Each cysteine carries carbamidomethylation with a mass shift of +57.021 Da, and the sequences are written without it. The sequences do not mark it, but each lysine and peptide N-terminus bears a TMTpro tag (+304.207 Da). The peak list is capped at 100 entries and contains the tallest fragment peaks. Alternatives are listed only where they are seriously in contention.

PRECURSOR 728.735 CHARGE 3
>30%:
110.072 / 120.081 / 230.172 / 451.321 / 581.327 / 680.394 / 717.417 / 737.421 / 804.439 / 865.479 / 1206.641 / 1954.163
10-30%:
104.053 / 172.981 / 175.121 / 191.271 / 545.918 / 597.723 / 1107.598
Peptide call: EFVGQLVATMSFGPGALR, 90%
Chemical formula: C93[13C]7H159N23[15N]2O27S | Protein match: von Willebrand factor A domain-containing protein 1 (Vwa1, Q8R2Z5) | Taxon: Mus musculus | Measured neutral mass: 2183.183 Da | Residues the ladder does not order: E1-F2, V7-M10, F12-L17
Peaks accounted for: [(175.12, "y(1)"), (717.42, "y(7)"), (804.44, "y(8)"), (1206.64, "y(12)"), (581.33, "b(2)"), (680.39, "b(3)"), (737.42, "b(4)"), (865.48, "b(5)"), (104.05, "imm M"), (120.08, "imm F")]

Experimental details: Species sampled: Mus musculus. Sample details: material: medial prefrontal cortex. Cleavage enzyme: trypsin. Acquired on Orbitrap Fusion Lumos.